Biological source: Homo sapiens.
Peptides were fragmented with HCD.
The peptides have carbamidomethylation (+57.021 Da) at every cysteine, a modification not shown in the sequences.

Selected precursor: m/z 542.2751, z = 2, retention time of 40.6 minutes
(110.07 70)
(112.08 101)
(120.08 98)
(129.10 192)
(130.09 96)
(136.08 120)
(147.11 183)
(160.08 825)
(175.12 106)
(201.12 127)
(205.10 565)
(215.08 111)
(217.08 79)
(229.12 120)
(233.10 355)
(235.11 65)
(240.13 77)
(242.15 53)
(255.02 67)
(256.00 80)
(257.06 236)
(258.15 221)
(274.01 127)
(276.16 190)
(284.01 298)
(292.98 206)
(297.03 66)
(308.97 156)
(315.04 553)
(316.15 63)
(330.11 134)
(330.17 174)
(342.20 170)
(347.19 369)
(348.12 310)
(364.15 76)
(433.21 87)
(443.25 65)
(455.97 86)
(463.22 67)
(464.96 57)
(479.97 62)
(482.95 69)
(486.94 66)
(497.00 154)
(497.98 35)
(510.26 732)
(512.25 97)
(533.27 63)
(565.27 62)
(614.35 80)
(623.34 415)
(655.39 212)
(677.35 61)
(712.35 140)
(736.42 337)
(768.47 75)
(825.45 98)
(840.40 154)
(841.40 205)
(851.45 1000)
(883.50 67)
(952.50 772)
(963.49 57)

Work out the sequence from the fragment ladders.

The precursor is at m/z 542.2751, its charge is 2+, and its neutral mass is 1082.536 Da.

We read the y series from the C-terminus, starting from water plus a proton (19.018):
y1 147.11: +128.09 = K
y2 276.16: +129.05 = E
y3 347.19: +71.03 = A
y4 510.26: +163.07 = Y
y5 623.34: +113.08 = L/I
y6 736.42: +113.08 = L/I
y7 851.45: +115.03 = D
y8 952.50: +101.05 = T
Last y ion to MH+: 131.04 = M

b ladder (N-terminus first), start = proton (1.007):
b2 233.10: +232.09 = a gap consistent with M + T
b3 348.12: +115.02 = D

MTDLIYAEK is the matched peptide, and its calculated mass is 1082.532 Da. The ladders do not distinguish L from I.

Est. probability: 99%
Ions assigned:
y1-H2O+: 129.10
y1-NH3+: 130.09
imm Y: 136.08
y1+: 147.11
internal DL-CO: 201.12
a2+: 205.10
b2-H2O+: 215.08
internal TD: 217.08
internal DL: 229.12
b2+: 233.10
internal YA: 235.11
y2-H2O+: 258.15
y2+: 276.16
b3-H2O+: 330.11
y3-NH3+: 330.17
internal DLI: 342.20
y3+: 347.19
b3+: 348.12
internal YAE: 364.15
internal TDLI: 443.25
y4+: 510.26
precursor-H2O++: 533.27
y5+: 623.34
y6+: 736.42
y7+: 851.45
y8+: 952.50